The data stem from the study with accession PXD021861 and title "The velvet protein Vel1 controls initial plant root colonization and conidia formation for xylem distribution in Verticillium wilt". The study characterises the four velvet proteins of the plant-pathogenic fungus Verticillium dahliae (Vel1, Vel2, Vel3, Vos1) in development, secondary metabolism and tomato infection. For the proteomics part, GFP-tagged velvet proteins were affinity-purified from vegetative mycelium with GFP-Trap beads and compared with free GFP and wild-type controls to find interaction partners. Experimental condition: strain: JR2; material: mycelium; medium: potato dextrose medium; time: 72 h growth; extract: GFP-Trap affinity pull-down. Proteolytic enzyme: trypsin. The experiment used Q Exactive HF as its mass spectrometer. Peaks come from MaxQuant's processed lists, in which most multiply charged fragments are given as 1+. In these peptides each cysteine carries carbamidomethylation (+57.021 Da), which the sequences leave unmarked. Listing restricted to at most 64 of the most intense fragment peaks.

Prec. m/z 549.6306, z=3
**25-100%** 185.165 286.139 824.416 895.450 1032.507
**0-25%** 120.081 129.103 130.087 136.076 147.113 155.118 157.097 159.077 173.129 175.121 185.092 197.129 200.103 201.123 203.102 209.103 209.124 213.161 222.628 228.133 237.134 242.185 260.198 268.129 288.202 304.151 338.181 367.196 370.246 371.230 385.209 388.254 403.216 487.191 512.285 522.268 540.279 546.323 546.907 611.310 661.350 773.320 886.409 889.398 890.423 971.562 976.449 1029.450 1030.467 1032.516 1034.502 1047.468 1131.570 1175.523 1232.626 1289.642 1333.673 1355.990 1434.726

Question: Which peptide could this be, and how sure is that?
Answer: LVTTTVHAYDSAQLK
Confidence: 99%

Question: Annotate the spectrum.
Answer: y1 147.113, y2 260.198, y3 388.254, y5 546.323, y6 661.350, y7 824.416, y8 895.450, y9 1032.507, y10 1131.570, y11 1232.626, y12 1333.673, y13 1434.726, b2 213.161, y1-H2O 129.103, y1-NH3 130.087, y2-H2O 242.185, y3-H2O 370.246, y3-NH3 371.230, a2 185.165, SA internal 159.077, VT-CO internal 173.129, TT-H2O internal 185.092, AQ internal 200.103, VT internal 201.123, TT internal 203.102, HA internal 209.103, VH internal 237.134, TTT-H2O internal 286.139, TTT internal 304.151, TVH internal 338.181, VTTT internal 403.216, HAYD internal 487.191, imm. Y 136.076